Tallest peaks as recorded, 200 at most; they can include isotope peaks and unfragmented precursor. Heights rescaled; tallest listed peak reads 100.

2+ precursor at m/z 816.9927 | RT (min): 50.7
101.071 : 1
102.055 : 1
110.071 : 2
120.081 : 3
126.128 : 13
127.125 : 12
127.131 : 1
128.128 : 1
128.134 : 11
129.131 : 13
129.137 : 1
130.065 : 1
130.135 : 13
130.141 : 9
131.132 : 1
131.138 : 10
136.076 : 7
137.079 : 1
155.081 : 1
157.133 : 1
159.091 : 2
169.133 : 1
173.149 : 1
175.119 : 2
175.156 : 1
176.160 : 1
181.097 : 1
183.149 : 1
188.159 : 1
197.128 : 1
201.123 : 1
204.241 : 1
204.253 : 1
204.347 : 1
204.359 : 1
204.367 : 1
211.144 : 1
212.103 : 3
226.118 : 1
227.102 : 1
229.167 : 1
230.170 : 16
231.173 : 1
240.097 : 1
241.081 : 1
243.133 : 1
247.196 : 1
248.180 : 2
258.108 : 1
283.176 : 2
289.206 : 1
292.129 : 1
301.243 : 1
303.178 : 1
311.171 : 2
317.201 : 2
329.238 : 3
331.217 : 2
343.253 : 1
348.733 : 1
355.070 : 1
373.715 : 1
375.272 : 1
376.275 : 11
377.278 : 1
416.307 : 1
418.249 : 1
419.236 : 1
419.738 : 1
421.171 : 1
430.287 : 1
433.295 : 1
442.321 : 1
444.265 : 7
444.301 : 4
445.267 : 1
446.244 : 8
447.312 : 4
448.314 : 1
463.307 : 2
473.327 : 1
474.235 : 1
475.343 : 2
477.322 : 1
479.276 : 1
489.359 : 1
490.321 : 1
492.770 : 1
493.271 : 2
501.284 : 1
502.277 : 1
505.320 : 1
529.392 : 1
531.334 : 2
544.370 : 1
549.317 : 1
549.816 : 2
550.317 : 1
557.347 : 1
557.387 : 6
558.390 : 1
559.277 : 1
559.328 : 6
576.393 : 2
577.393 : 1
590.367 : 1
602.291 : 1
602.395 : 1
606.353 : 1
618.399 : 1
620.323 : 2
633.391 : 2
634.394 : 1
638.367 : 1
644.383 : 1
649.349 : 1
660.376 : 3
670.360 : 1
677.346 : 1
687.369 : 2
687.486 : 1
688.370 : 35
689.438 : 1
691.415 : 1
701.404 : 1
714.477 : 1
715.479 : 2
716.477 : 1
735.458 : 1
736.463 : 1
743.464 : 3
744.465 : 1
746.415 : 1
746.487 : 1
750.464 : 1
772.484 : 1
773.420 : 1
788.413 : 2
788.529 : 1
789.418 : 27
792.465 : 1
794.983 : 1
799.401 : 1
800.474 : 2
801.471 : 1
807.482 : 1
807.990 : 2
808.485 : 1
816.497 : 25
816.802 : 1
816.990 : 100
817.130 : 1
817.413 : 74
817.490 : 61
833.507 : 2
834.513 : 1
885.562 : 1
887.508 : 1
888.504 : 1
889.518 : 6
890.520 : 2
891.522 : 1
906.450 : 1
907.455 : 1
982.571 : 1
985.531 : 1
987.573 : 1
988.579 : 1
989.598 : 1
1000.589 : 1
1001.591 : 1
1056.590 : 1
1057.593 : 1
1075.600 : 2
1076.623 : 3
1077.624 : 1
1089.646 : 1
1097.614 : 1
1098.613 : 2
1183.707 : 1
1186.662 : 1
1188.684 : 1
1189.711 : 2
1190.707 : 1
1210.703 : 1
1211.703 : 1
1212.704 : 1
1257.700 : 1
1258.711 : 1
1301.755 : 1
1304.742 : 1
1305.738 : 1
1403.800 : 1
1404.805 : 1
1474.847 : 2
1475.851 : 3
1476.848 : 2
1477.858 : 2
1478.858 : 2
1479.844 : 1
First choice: (+229.16)-VDISGVSLWAK(+229.16), 99%
Modifications: a TMT 6/10/11-plex tag on the N-terminus and a TMT 6/10/11-plex tag on K11; Formula: C70[13C]8H127N15[15N]2O20; Theoretical neutral mass: 1631.9652 Da; Share of listed intensity explained: 49%; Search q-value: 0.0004; From protein: Endonuclease MutS2 (mutS2, A0A6P1ZJC9); Position in protein: 664-674; Protein's organism: Oceanidesulfovibrio marinus; Order not shown by the fragments: none
Explained peaks: 126.128 reporter, 127.125 reporter, 127.131 reporter, 128.128 reporter, 128.134 reporter, 129.131 reporter, 129.137 reporter, 130.135 reporter, 130.141 reporter, 131.132 reporter, 131.138 reporter, 159.091 Imm-W, 230.170 tag ion, 231.173 tag ion iso1, 301.243 a1, 329.238 b1, 376.275 y1, 377.278 y1 iso1, 430.287 y2-NH3, 444.265 b2, 445.267 b2 iso1, 447.312 y2, 448.314 y2 iso1, 557.347 b3, 633.391 y3, 634.394 y3 iso1, 644.383 b4, 701.404 b5, 800.474 b6, 801.471 b6 iso1, 807.990 parent-H2O++, 808.485 parent-H2O++ iso1, 816.990 parent++, 817.490 parent++ iso1, 833.507 y5, 834.513 y5 iso1, 887.508 b7, 888.504 b7 iso1, 982.571 b8-H2O, 989.598 y7, 1000.589 b8, 1001.591 b8 iso1, 1076.623 y8, 1077.624 y8 iso1, 1186.662 b9, 1189.711 y9, 1190.707 y9 iso1, 1257.700 b10, 1258.711 b10 iso1, 1304.742 y10, 1305.738 y10 iso1

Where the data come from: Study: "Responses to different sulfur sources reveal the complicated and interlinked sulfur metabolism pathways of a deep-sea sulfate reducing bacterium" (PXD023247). Derived from Oceanidesulfovibrio marinus. Sample details: run type: fraction series; strain: CS1; material: cells. The protein sample was treated with trypsin for digestion. Mass spectrometer Q Exactive Plus, fragmentation HCD.